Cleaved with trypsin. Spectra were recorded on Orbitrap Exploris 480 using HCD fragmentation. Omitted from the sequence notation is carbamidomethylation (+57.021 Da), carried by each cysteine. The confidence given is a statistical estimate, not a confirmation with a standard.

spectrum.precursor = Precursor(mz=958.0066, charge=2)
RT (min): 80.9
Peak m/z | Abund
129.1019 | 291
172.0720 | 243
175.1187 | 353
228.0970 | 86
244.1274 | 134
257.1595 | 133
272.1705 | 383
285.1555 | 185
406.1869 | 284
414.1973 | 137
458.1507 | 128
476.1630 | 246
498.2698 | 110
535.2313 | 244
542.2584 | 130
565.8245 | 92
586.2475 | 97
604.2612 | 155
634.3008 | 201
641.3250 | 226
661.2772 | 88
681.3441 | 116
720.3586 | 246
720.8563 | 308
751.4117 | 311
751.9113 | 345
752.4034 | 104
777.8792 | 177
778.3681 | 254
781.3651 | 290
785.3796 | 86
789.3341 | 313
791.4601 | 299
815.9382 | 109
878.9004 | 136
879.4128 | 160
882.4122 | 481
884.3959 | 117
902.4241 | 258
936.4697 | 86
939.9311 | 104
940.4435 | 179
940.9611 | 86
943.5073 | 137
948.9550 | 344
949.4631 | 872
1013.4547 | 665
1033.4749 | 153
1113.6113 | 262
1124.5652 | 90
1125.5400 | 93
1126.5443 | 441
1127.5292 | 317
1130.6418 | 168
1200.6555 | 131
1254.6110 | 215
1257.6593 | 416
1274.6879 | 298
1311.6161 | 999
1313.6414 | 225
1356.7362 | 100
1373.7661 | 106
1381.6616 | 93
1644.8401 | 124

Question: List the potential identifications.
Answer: GNIEQVGSPLELYSRPR (confidence 0.99)

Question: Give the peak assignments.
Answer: {"172.0720": "b2", "175.1187": "y1", "244.1274": "internal-VGS", "257.1595": "a3", "272.1705": "y2", "285.1555": "b3", "414.1973": "b4", "498.2698": "y4-NH3", "542.2584": "b5", "565.8245": "y9 2+", "641.3250": "b6", "751.4117": "y13 2+", "751.9113": "y13 2+ iso1", "785.3796": "b8", "791.4601": "y6", "815.9382": "y14 2+", "1113.6113": "y9-NH3", "1124.5652": "b11", "1130.6418": "y9", "1200.6555": "y10-NH3", "1257.6593": "y11-NH3", "1274.6879": "y11", "1356.7362": "y12-NH3", "1373.7661": "y12"}
Probable co-eluting peptide: GTSDDKGQLMTFVEACR/2 at m/z 957.94, with y3 406.1869, b5 476.1630, y4 535.2313, b6 604.2612, y5 634.3008, b7 661.2772, y6 781.3651, b8 789.3341, y7 882.4122, b9 902.4241, y8 1013.4547, y9 1126.5443, y11 1311.6161